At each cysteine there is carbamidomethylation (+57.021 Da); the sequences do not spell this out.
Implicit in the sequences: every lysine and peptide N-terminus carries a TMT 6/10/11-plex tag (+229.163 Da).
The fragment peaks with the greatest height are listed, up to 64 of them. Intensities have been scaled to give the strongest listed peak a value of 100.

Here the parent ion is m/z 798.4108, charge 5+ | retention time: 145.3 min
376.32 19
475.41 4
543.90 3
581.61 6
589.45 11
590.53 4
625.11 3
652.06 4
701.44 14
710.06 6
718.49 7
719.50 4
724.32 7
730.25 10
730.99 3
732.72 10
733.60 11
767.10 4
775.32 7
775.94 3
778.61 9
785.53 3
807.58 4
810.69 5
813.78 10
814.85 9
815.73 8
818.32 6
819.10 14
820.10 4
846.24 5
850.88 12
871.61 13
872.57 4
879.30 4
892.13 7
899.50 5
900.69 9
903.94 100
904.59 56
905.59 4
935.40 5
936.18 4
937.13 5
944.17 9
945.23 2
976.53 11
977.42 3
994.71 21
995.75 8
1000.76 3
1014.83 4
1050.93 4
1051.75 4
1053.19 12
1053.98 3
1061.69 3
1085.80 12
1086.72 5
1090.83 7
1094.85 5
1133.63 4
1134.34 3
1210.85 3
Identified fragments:
mz,ion
994.71,b14++
376.32,y1
819.10,y10++
701.44,b4
871.61,b12++
1053.19,b22+++
1085.80,b16-H2O++
976.53,b20+++
733.60,b10++
589.45,y3
900.69,y11++
944.17,y12++
718.49,y4
937.13,b13++
475.41,y2
590.53,y3 isotope
719.50,y4 isotope
1000.76,y13++
1061.69,y7
Best candidate: RAEDYPIDLYYLMDLSYSMKDDLENVK selected as M+1
Confidence: 0.50
Precursor neutral mass: 3987.018 Da (M+1 peak)

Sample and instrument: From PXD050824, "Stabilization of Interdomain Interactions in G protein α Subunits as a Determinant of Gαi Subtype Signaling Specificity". The sample material stems from Homo sapiens. Proteins were digested with trypsin. Spectra were acquired by CID fragmentation; the instrument was Orbitrap Fusion. Fragment m/z values are accurate only to about 0.5.